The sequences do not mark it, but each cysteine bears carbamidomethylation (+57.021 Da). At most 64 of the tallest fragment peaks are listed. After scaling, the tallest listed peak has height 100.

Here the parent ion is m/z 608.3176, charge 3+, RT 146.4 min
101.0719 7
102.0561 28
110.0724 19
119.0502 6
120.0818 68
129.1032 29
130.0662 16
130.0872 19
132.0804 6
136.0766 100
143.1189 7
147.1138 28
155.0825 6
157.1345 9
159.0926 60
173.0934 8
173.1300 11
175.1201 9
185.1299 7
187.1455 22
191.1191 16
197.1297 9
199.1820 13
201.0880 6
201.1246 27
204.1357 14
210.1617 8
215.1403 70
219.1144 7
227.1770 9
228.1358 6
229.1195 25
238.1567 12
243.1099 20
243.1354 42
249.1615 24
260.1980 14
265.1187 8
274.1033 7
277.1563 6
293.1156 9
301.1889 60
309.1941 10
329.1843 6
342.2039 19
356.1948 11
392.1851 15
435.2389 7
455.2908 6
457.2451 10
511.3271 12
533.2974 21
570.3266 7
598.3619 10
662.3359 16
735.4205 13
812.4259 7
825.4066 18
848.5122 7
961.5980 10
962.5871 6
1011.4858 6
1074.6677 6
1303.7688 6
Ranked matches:
1. TLNQIIEWYESGELK [confident, 99%]
Modifications: none; Molecular formula: C83H127N19O27; Calculated monoisotopic mass: 1821.9149 Da; Matched intensity: 59%; From protein: enoyl-[acyl-carrier-protein] reductase (ETR1, A0A1D8PIW1); Residues whose order the peaks leave open: T1-L2, I6-E7, S11-E13
Annotated peaks:
101.0719 7 imm. Q
102.0561 28 imm. E
110.0724 19 unknown
119.0502 6 unknown
120.0818 68 unknown
129.1032 29 y1-H2O
130.0662 16 unknown
130.0872 19 y1-NH3
132.0804 6 unknown
136.0766 100 imm. Y
143.1189 7 unknown
147.1138 28 y1
155.0825 6 unknown
157.1345 9 unknown
159.0926 60 imm. W
173.0934 8 unknown
173.1300 11 unknown
175.1201 9 unknown
185.1299 7 unknown
187.1455 22 a2
191.1191 16 unknown
197.1297 9 b2-H2O
199.1820 13 int. II-CO
201.0880 6 unknown
201.1246 27 unknown
204.1357 14 unknown
210.1617 8 unknown
215.1403 70 b2
219.1144 7 unknown
227.1770 9 int. II
228.1358 6 int. LN
229.1195 25 unknown
238.1567 12 unknown
243.1099 20 int. NQ
243.1354 42 int. IE
249.1615 24 unknown
260.1980 14 y2
265.1187 8 int. YE-CO
274.1033 7 int. ESG
277.1563 6 unknown
293.1156 9 int. YE
301.1889 60 a3
309.1941 10 unknown
329.1843 6 b3
342.2039 19 unknown
356.1948 11 int. LNQ
392.1851 15 unknown
435.2389 7 unknown
455.2908 6 unknown
457.2451 10 b4
511.3271 12 unknown
533.2974 21 y5
570.3266 7 b5
598.3619 10 unknown
662.3359 16 y6
735.4205 13 unknown
812.4259 7 unknown
825.4066 18 y7
848.5122 7 unknown
961.5980 10 unknown
962.5871 6 unknown
1011.4858 6 y8
1074.6677 6 unknown
1303.7688 6 unknown

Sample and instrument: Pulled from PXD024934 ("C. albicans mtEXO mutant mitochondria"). Taxonomy: Candida albicans. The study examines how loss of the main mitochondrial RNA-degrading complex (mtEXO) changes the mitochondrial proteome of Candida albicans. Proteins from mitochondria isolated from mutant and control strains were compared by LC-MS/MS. Experimental condition: material: isolated mitochondria; extract: FASP trypsin digest. Protease used: trypsin. Fragmentation by HCD; spectra measured on LTQ Orbitrap Elite.